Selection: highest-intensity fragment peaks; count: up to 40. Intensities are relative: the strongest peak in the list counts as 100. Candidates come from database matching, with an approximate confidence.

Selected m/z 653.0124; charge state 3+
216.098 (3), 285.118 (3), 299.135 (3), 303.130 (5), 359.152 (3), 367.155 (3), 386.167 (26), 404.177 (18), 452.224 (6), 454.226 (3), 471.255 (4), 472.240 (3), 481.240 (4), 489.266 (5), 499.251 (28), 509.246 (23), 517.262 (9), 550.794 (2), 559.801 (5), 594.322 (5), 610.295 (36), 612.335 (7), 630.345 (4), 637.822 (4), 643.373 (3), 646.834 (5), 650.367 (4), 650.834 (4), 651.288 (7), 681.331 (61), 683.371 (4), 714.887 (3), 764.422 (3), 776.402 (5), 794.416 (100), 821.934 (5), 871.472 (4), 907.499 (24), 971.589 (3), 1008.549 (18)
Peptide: TNVDVEDNVVTKPQVTAK
How sure: 0.90
Formula: C83H141N23O31 | Precursor mass error: -0.5 ppm | Explained intensity: 6% | Bond coverage: 7 of 17 | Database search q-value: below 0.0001 | Residues the ladder does not order: T1-N2, D7-V9, V10-K12, P13-K18
Explained peaks:
216.098 3 b2
285.118 3 unknown
299.135 3 unknown
303.130 5 unknown
359.152 3 unknown
367.155 3 unknown
386.167 26 unknown
404.177 18 unknown
452.224 6 unknown
454.226 3 unknown
471.255 4 unknown
472.240 3 unknown
481.240 4 unknown
489.266 5 unknown
499.251 28 unknown
509.246 23 unknown
517.262 9 unknown
550.794 2 unknown
559.801 5 unknown
594.322 5 unknown
610.295 36 unknown
612.335 7 unknown
630.345 4 unknown
637.822 4 unknown
643.373 3 y6
646.834 5 unknown
650.367 4 y12(2+)
650.834 4 unknown
651.288 7 unknown
681.331 61 unknown
683.371 4 unknown
714.887 3 y13(2+)
764.422 3 y14(2+)
776.402 5 unknown
794.416 100 unknown
821.934 5 y15(2+)
871.472 4 y16(2+)
907.499 24 unknown
971.589 3 y9
1008.549 18 unknown

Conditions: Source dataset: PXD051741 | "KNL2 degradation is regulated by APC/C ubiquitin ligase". Sample: Arabidopsis thaliana. The sample: extract: IgG bead affinity purification, in-gel tryptic digest. Protein digestion was performed with trypsin. MS instrument: maXis.